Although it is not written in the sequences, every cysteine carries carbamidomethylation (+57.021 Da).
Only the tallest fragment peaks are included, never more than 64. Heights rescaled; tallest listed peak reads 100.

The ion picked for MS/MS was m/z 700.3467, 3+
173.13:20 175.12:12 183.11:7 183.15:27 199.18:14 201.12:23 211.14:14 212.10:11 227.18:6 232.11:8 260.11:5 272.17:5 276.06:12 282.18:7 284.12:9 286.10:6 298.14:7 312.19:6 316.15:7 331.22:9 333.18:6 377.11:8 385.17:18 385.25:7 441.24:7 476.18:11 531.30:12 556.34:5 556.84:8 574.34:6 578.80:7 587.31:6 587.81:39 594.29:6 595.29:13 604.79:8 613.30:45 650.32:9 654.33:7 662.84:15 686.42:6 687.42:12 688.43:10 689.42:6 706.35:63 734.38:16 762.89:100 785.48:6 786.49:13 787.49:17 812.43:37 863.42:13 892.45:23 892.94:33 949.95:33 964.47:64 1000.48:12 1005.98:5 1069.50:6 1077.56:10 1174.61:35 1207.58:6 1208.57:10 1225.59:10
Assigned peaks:
175.12,y1+ +R
331.22,y2+ +R
531.30,y4+ +AE
1225.59,y10+
613.30,y10++
662.84,y11++ +V
706.35,y12++ +S
762.89,y13++ +I
812.43,y14++ +V
892.45,y15++ +C
949.95,y16++ +D
1000.48,y17++ +T
201.12,b2+ +VT
316.15,b3+ +D
476.18,b4+ +C
1207.58,y10-H2O+
1208.57,y10-NH3+
604.79,y10-NH3++
654.33,y11-NH3++
183.11,b2-H2O+
298.14,b3-H2O+
173.13,a2+
232.11,CV-CO internal
260.11,CV internal
276.06,DC internal
377.11,TDC internal
892.94,y15++ M+1
First choice: VTDCVISVPSFFTDAERR 99%
Molecular formula: C91H143N25O30S; Protein: Heat shock protein 105 kDa (HSPH1, Q92598); Stretches of unproven order: P9-D14, A15-E16
Another precursor seems to contribute: ILPITEFSDIPR [z=2] - b2+ 227.18, y2+ 272.17, y3+ 385.25, y5+ 587.31, y6+ 734.38, y7+ 863.42, y8+ 964.47, y9+ 1077.56, y10+ 1174.61

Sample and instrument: Material from Homo sapiens was analysed. The sample: run type: fraction series; strain: Hep3B; material: cells; health: hepatocellular carcinoma; method: Q Exactive, data-dependent LC-MS/MS; fraction: fraction 13. Fragmentation by HCD.